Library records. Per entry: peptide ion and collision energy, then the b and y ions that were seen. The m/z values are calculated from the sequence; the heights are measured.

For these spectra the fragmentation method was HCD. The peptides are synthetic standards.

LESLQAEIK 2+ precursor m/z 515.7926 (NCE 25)
m/z: 147.1128 | I: 4.0 y1
m/z: 243.1339 | I: 51.0 b2
m/z: 260.1969 | I: 5.0 y2
m/z: 330.1660 | I: 7.0 b3
m/z: 389.2395 | I: 2.0 y3
m/z: 394.7292 | I: 2.0 y7^2+
m/z: 460.2766 | I: 8.0 y4
m/z: 571.3086 | I: 2.0 b5
m/z: 588.3351 | I: 12.0 y5
m/z: 642.3457 | I: 2.0 b6
m/z: 701.4192 | I: 9.0 y6
m/z: 788.4512 | I: 100.0 y7
m/z: 917.4938 | I: 17.0 y8

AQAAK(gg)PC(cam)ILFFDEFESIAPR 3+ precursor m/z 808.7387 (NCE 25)
m/z: 175.1190 | I: 28.0 y1
m/z: 200.1030 | I: 83.0 b2
m/z: 271.1401 | I: 46.0 b3
m/z: 272.1717 | I: 89.0 y2
m/z: 342.1772 | I: 24.0 b4
m/z: 343.2088 | I: 95.0 y3
m/z: 456.2929 | I: 20.0 y4
m/z: 477.7449 | I: 26.0 b8^2+
m/z: 543.3250 | I: 55.0 y5
m/z: 584.3151 | I: 100.0 b5
m/z: 605.7906 | I: 15.0 y10^2+
m/z: 672.3675 | I: 63.0 y6
m/z: 679.3248 | I: 30.0 y11^2+
m/z: 803.3901 | I: 33.0 b13^2+
m/z: 819.4359 | I: 80.0 y7
m/z: 920.9506 | I: 70.0 y15^2+
m/z: 948.4785 | I: 38.0 y8
m/z: 954.4825 | I: 17.0 b8
m/z: 1042.0195 | I: 31.0 y16^2+
m/z: 1063.5055 | I: 88.0 y9
m/z: 1067.5667 | I: 24.0 b9
m/z: 1077.5381 | I: 38.0 y17^2+
m/z: 1113.0566 | I: 63.0 y18^2+
m/z: 1210.5739 | I: 74.0 y10
m/z: 1214.6350 | I: 19.0 b10
m/z: 1357.6423 | I: 47.0 y11

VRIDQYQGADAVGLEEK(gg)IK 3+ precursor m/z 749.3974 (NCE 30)
m/z: 147.1128 | I: 7.0 y1
m/z: 256.1768 | I: 4.0 b2
m/z: 260.1969 | I: 3.0 y2
m/z: 369.2609 | I: 2.0 b3
m/z: 388.2085 | I: 4.0 b6^2+
m/z: 437.2556 | I: 2.0 y6^2+
m/z: 452.2378 | I: 11.0 b7^2+
m/z: 465.7664 | I: 3.0 y7^2+
m/z: 480.7485 | I: 15.0 b8^2+
m/z: 484.2878 | I: 8.0 b4
m/z: 502.3347 | I: 9.0 y3
m/z: 515.3006 | I: 3.0 y8^2+
m/z: 516.2671 | I: 7.0 b9^2+
m/z: 573.7805 | I: 29.0 b10^2+
m/z: 608.3326 | I: 1.0 y10^2+
m/z: 609.2991 | I: 12.0 b11^2+
m/z: 612.3464 | I: 24.0 b5
m/z: 631.3774 | I: 14.0 y4
m/z: 687.3441 | I: 2.0 b13^2+
m/z: 760.4199 | I: 27.0 y5
m/z: 775.4097 | I: 21.0 b6
m/z: 873.5040 | I: 16.0 y6
m/z: 903.4683 | I: 24.0 b7
m/z: 930.5255 | I: 100.0 y7
m/z: 960.4897 | I: 13.0 b8
m/z: 1029.5939 | I: 22.0 y8
m/z: 1031.5269 | I: 7.0 b9
m/z: 1100.6310 | I: 6.0 y9
m/z: 1146.5538 | I: 19.0 b10
m/z: 1215.6580 | I: 9.0 y10
m/z: 1217.5909 | I: 27.0 b11
m/z: 1286.6951 | I: 2.0 y11
m/z: 1316.6593 | I: 5.0 b12
m/z: 1343.7166 | I: 5.0 y12
m/z: 1373.6808 | I: 3.0 b13

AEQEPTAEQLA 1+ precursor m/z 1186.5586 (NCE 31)
m/z: 201.0870 | I: 38.0 b2
m/z: 203.1390 | I: 5.0 y2
m/z: 329.1456 | I: 91.0 b3
m/z: 331.1976 | I: 10.0 y3
m/z: 458.1881 | I: 59.0 b4
m/z: 555.2409 | I: 7.0 b5
m/z: 656.2886 | I: 30.0 b6
m/z: 727.3257 | I: 51.0 b7
m/z: 729.3777 | I: 100.0 y7
m/z: 856.3683 | I: 38.0 b8
m/z: 984.4269 | I: 20.0 b9
m/z: 1097.5110 | I: 11.0 b10

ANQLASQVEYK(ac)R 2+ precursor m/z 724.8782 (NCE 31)
m/z: 175.1190 | I: 9.0 y1
m/z: 186.0873 | I: 12.0 b2
m/z: 314.1459 | I: 41.0 b3
m/z: 345.2245 | I: 7.0 y2
m/z: 427.2299 | I: 12.0 b4
m/z: 498.2671 | I: 5.0 b5
m/z: 508.2878 | I: 16.0 y3
m/z: 585.2991 | I: 2.0 b6
m/z: 637.3304 | I: 26.0 y4
m/z: 736.3988 | I: 26.0 y5
m/z: 812.4261 | I: 1.0 b8
m/z: 864.4574 | I: 18.0 y6
m/z: 951.4894 | I: 75.0 y7
m/z: 1022.5266 | I: 100.0 y8
m/z: 1135.6106 | I: 39.0 y9
m/z: 1263.6692 | I: 5.0 y10

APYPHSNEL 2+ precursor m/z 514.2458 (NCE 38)
m/z: 132.1019 | I: 53.0 y1
m/z: 169.0972 | I: 90.0 b2
m/z: 283.6397 | I: 2.0 b5^2+
m/z: 332.1605 | I: 9.0 b3
m/z: 384.1772 | I: 3.0 b7^2+
m/z: 429.2133 | I: 4.0 b4
m/z: 448.6985 | I: 2.0 b8^2+
m/z: 462.2195 | I: 5.0 y4
m/z: 478.7273 | I: 12.0 y8^2+
m/z: 599.2784 | I: 77.0 y5
m/z: 653.3042 | I: 1.0 b6
m/z: 696.3311 | I: 100.0 y6
m/z: 767.3471 | I: 4.0 b7
m/z: 859.3945 | I: 21.0 y7
m/z: 896.3897 | I: 4.0 b8
m/z: 956.4472 | I: 4.0 y8

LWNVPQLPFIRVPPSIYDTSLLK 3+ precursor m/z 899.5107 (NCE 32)
m/z: 147.1128 | I: 8.3 y1
m/z: 260.1969 | I: 15.5 y2
m/z: 300.1707 | I: 81.0 b2
m/z: 373.2809 | I: 7.1 y3
m/z: 414.2136 | I: 83.3 b3
m/z: 460.3130 | I: 7.1 y4
m/z: 513.2820 | I: 11.9 b4
m/z: 561.3607 | I: 17.9 y5
m/z: 617.3399 | I: 2.4 y11^2+
m/z: 676.3876 | I: 3.6 y6
m/z: 738.3933 | I: 1.2 b6
m/z: 839.4509 | I: 4.8 y7
m/z: 851.4774 | I: 2.4 b7
m/z: 923.5273 | I: 21.4 y16^2+
m/z: 980.0693 | I: 6.0 y17^2+
m/z: 1044.0986 | I: 3.6 y18^2+
m/z: 1092.6250 | I: 100.0 y19^2+
m/z: 1136.6198 | I: 3.6 y10
m/z: 1142.1592 | I: 6.0 y20^2+
m/z: 1199.1807 | I: 11.9 y21^2+
m/z: 1233.6725 | I: 11.9 y11
m/z: 1332.7410 | I: 2.4 y12
m/z: 1846.0472 | I: 3.6 y16

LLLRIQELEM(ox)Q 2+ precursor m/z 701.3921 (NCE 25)
m/z: 147.0764 | I: 42.0 y1
m/z: 227.1754 | I: 12.0 b2
m/z: 294.1118 | I: 93.0 y2
m/z: 423.1544 | I: 28.0 y3
m/z: 496.3606 | I: 11.0 b4
m/z: 536.2385 | I: 16.0 y4
m/z: 554.8398 | I: 8.0 b9^2+
m/z: 609.4446 | I: 11.0 b5
m/z: 628.3575 | I: 19.0 b10^2+
m/z: 665.2811 | I: 12.0 y5
m/z: 737.5032 | I: 36.0 b6
m/z: 793.3397 | I: 7.0 y6
m/z: 866.5458 | I: 37.0 b7
m/z: 979.6299 | I: 61.0 b8
m/z: 1108.6725 | I: 100.0 b9
m/z: 1175.6089 | I: 15.0 y9
m/z: 1255.7079 | I: 39.0 b10

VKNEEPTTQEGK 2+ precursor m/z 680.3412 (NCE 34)
m/z: 147.1128 | I: 18.0 y1
m/z: 204.1343 | I: 26.0 y2
m/z: 228.1707 | I: 23.0 b2
m/z: 333.1768 | I: 7.0 y3
m/z: 342.2136 | I: 15.0 b3
m/z: 461.2354 | I: 11.0 y4
m/z: 562.2831 | I: 12.0 y5
m/z: 600.2988 | I: 13.0 b5
m/z: 630.8069 | I: 33.0 y11^2+
m/z: 663.3308 | I: 4.0 y6
m/z: 760.3835 | I: 100.0 y7
m/z: 889.4261 | I: 26.0 y8
m/z: 1018.4688 | I: 22.0 y9
m/z: 1132.5117 | I: 69.0 y10
m/z: 1156.5481 | I: 4.0 b10

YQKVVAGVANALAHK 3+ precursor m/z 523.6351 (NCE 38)
m/z: 147.1128 | I: 67.3 y1
m/z: 284.1717 | I: 100.0 y2
m/z: 292.1292 | I: 50.9 b2
m/z: 355.2088 | I: 61.8 y3
m/z: 362.7086 | I: 12.7 y7^2+
m/z: 373.7134 | I: 5.5 b7^2+
m/z: 412.2429 | I: 3.6 y8^2+
m/z: 420.2242 | I: 10.9 b3
m/z: 423.2476 | I: 3.6 b8^2+
m/z: 440.7536 | I: 3.6 y9^2+
m/z: 468.2929 | I: 41.8 y4
m/z: 476.2722 | I: 7.3 y10^2+
m/z: 519.2925 | I: 41.8 b4
m/z: 539.3300 | I: 47.3 y5
m/z: 551.3062 | I: 3.6 b11^2+
m/z: 618.3610 | I: 12.7 b5
m/z: 639.3881 | I: 5.5 y13^2+
m/z: 653.3729 | I: 54.5 y6
m/z: 689.3981 | I: 7.3 b6
m/z: 724.4100 | I: 70.9 y7
m/z: 746.4196 | I: 45.5 b7
m/z: 823.4785 | I: 7.3 y8
m/z: 845.4880 | I: 14.6 b8
m/z: 880.4999 | I: 14.6 y9
m/z: 916.5251 | I: 3.6 b9
m/z: 951.5370 | I: 16.4 y10
m/z: 1050.6055 | I: 9.1 y11

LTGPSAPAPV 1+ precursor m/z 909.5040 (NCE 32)
m/z: 215.1390 | I: 100.0 y2
m/z: 286.1761 | I: 7.0 y3
m/z: 369.2133 | I: 4.0 b4
m/z: 383.2289 | I: 47.0 y4
m/z: 454.2660 | I: 10.0 y5
m/z: 527.2824 | I: 18.0 b6
m/z: 624.3351 | I: 3.0 b7
m/z: 638.3508 | I: 7.0 y7
m/z: 695.3723 | I: 22.0 y8

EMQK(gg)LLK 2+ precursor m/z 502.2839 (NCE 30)
m/z: 147.1128 | I: 100.0 y1
m/z: 260.1969 | I: 63.0 y2
m/z: 261.0904 | I: 7.0 b2
m/z: 372.2423 | I: 7.0 y5^2+
m/z: 373.2809 | I: 45.0 y3
m/z: 389.1489 | I: 2.0 b3
m/z: 437.7626 | I: 12.0 y6^2+
m/z: 615.4188 | I: 54.0 y4
m/z: 631.2868 | I: 2.0 b4
m/z: 743.4774 | I: 54.0 y5
m/z: 744.3709 | I: 2.0 b5
m/z: 857.4550 | I: 4.0 b6
m/z: 874.5179 | I: 8.0 y6